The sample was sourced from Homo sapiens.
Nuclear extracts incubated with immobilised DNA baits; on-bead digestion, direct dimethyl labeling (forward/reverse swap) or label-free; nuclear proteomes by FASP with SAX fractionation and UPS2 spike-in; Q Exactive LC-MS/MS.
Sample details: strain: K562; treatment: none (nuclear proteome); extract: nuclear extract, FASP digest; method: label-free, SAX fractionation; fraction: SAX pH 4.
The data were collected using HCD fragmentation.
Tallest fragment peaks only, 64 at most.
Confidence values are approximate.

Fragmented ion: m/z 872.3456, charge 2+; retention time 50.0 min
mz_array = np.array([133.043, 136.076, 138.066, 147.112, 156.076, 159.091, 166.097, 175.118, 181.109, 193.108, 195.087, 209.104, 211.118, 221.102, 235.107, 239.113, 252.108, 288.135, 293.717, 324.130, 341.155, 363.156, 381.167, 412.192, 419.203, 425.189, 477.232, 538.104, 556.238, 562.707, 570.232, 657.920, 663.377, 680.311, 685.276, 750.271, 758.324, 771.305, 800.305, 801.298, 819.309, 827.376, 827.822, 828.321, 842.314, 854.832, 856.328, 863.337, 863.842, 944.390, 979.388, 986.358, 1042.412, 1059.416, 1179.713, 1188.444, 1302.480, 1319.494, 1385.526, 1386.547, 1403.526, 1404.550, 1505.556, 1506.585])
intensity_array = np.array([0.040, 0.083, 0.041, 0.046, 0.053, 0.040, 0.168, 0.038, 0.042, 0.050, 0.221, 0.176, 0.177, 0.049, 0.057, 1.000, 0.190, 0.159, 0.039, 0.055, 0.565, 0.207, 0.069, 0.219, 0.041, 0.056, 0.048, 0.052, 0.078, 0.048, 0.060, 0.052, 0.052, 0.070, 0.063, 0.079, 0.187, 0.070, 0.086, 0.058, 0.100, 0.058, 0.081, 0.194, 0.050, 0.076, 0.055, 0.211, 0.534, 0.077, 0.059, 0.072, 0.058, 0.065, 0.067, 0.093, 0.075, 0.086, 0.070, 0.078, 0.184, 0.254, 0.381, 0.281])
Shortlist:
#1 HTWMEDADSC[Carbamidomethyl]VAHNA, secure
Mods: carbamidomethylation on C10
Molecular formula: C71H102N22O26S2
Calculated monoisotopic mass: 1742.6777 Da
Explained intensity: 65%
Bond coverage: 9 of 14
From protein: Pre-mRNA-processing factor 6 (PRPF6, O94906)
Position in protein: 541-555
Species: Homo sapiens
Annotated peaks: 133.04 imm C(cam), 159.09 imm W, 181.11 AH-CO internal, 209.10 AH internal, 211.12 a2, 221.10 b2-H2O, 239.11 b2, 252.11 HN internal, 288.14 TW internal, 324.13 y3-NH3, 341.16 y3, 412.19 y4, 425.19 b3, 556.24 b4, 685.28 b5, 758.32 y7, 800.31 b6, 819.31 b14-NH3(2+), 827.82 b14(2+), 856.33 y8-NH3, 863.34 p-H2O(2+), 863.84 p-NH3(2+), 944.39 y9, 986.36 b8, 1059.42 y10, 1188.44 y11, 1302.48 y12-NH3, 1319.49 y12, 1385.53 b12-H2O, 1403.53 b12, 1505.56 y13